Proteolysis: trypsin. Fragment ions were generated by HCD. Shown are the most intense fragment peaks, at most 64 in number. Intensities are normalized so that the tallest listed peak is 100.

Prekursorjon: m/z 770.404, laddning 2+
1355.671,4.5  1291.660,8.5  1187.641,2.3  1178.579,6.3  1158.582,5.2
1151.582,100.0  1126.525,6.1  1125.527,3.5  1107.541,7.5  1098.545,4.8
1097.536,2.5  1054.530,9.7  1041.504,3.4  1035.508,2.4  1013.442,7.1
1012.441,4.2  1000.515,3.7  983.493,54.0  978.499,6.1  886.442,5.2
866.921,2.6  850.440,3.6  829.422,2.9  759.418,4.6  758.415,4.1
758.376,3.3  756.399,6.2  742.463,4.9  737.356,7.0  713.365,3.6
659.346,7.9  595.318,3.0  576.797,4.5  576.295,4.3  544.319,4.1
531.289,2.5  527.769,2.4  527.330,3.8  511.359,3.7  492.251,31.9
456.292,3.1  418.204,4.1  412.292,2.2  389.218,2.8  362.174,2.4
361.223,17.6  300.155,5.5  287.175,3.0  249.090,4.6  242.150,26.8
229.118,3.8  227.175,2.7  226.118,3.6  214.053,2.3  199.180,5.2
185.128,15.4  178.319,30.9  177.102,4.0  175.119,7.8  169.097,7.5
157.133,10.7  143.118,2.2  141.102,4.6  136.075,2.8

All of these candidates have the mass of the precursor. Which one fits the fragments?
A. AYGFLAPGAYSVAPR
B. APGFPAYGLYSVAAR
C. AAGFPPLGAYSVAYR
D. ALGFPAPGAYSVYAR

Candidate D.

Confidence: 0.99
Peak labels:
136.075	imm(Y)
141.102	PA-CO internal
157.133	a2
169.097	PA internal
175.119	y1
185.128	b2
226.118	APG internal
242.150	b3
361.223	a4
389.218	b4
492.251	y9++
527.769	y10++
576.295	y11++
576.797	y11++ iso1
595.318	y5
758.376	y6
829.422	y7
886.442	y8
983.493	y9
1054.530	y10
1151.582	y11
1355.671	y13